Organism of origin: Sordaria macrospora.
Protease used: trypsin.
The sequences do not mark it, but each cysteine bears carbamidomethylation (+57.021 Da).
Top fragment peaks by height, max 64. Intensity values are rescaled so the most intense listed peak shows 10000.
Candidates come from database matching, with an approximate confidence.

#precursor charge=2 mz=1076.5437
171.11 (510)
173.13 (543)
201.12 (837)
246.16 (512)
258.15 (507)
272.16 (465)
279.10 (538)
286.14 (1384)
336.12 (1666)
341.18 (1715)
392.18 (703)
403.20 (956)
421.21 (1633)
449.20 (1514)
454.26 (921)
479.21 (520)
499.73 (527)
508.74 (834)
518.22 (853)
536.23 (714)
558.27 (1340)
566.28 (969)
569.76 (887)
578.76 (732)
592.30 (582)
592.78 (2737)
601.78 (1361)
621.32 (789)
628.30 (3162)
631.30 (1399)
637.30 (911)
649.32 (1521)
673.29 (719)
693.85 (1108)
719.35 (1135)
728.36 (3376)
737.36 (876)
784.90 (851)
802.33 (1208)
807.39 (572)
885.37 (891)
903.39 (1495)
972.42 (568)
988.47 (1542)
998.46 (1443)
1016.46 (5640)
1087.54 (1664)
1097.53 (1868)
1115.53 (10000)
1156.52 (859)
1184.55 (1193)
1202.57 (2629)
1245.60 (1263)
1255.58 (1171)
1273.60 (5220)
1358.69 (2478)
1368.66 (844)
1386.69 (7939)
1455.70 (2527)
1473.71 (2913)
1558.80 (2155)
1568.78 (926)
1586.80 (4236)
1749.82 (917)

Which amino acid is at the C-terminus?
V, that is, valine.

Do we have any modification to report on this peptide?
None.

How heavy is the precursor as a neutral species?
2151.073 Da, calculated as (m/z − 1.00728) × 2.

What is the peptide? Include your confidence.
EGSQRDETIVSALSLYDGLV - 0.99

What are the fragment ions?
y5+ at 566.28, b5+ at 558.27, b6+ at 673.29, b7+ at 802.33, b8+ at 903.39, b9+ at 1016.46, b10+ at 1115.53, b11+ at 1202.57, b11++ at 601.78, b12+ at 1273.60, b12++ at 637.30, b13+ at 1386.69, b13++ at 693.85, b14+ at 1473.71, b14++ at 737.36, b15+ at 1586.80, b8-H2O+ at 885.37, b9-H2O+ at 998.46, b10-H2O+ at 1097.53, b11-H2O+ at 1184.55, b11-H2O++ at 592.78, b12-H2O+ at 1255.58, b12-H2O++ at 628.30, b13-H2O+ at 1368.66, b14-H2O+ at 1455.70, b14-H2O++ at 728.36, b15-H2O+ at 1568.78, b15-H2O++ at 784.90, a9+ at 988.47, a10+ at 1087.54, a12+ at 1245.60, a13+ at 1358.69, a15+ at 1558.80, int. GL at 171.11, int. LS-CO at 173.13, int. LS at 201.12, int. VSA at 258.15, int. SAL at 272.16, int. YD at 279.10, int. DGL at 286.14, int. YDG at 336.12, int. LYD at 392.18, int. LYDG at 449.20, int. SLYD at 479.21